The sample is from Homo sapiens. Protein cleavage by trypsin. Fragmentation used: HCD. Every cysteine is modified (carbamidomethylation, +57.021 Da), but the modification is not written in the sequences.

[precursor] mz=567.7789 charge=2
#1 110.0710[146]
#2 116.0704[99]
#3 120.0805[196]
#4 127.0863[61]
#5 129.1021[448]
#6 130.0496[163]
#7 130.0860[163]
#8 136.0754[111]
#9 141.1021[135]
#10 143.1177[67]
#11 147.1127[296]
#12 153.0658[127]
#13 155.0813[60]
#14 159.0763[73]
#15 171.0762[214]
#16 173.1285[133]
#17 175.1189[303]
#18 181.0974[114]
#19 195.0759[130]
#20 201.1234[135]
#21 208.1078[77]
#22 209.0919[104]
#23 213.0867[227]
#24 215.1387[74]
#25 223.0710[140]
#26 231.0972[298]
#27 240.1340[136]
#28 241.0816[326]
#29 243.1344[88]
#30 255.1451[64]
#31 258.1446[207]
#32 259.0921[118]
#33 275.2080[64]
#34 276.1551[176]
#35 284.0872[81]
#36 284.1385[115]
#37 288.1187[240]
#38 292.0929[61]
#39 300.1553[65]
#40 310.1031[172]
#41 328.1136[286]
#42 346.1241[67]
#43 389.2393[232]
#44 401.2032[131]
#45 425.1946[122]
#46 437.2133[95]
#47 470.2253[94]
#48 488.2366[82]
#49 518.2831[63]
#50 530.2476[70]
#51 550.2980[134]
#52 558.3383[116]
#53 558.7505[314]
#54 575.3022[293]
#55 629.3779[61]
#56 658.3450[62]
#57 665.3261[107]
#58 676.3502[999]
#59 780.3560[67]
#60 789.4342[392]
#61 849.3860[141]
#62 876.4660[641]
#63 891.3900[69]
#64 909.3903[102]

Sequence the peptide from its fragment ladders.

The precursor, m/z 567.7789 with charge state 2+, has neutral mass 1133.543 Da.

Start at 19.018 (water plus a proton) and follow the y series from the C-terminus:
y1 147.1127: +128.0949 = K
y2 276.1551: +129.0424 = E
y3 389.2393: +113.0842 = L/I
y4 518.2831: +129.0438 = E
y5 575.3022: +57.0191 = G
y6 676.3502: +101.0480 = T
y7 789.4342: +113.0840 = L/I
y8 876.4660: +87.0318 = S
Gap between the last y ion and the whole peptide (MH+): 258.08 = maybe E + E

b ions read from the N-terminal end; the starting point is a proton (1.007):
b2 259.0921: +258.0848 = maybe E + E
b3 346.1241: +87.0320 = S

What the steps support is {258.0848}SLTGELEK; they leave the rest open. Read L as L or I.

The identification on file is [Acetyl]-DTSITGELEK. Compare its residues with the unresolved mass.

258.0848 Da is [Acetyl]-DT, whose residues add up to 258.085.
The whole peptide comes to 1133.545 Da, against 1133.543 measured.

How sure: confident
Ions assigned: y1-H2O (129.1021) | a1 (130.0496) | y1-NH3 (130.0860) | y1 (147.1127) | TG internal (159.0763) | SI-CO internal (173.1285) | SI internal (201.1234) | IT internal (215.1387) | a2 (231.0972) | b2-H2O (241.0816) | EL internal (243.1344) | y2-H2O (258.1446) | b2 (259.0921) | y2 (276.1551) | TGE internal (288.1187) | GEL internal (300.1553) | b3-H2O (328.1136) | b3 (346.1241) | y3 (389.2393) | ITGE internal (401.2032) | y4 (518.2831) | y5 (575.3022) | y6-H2O (658.3450) | y6 (676.3502) | y7 (789.4342) | y8 (876.4660)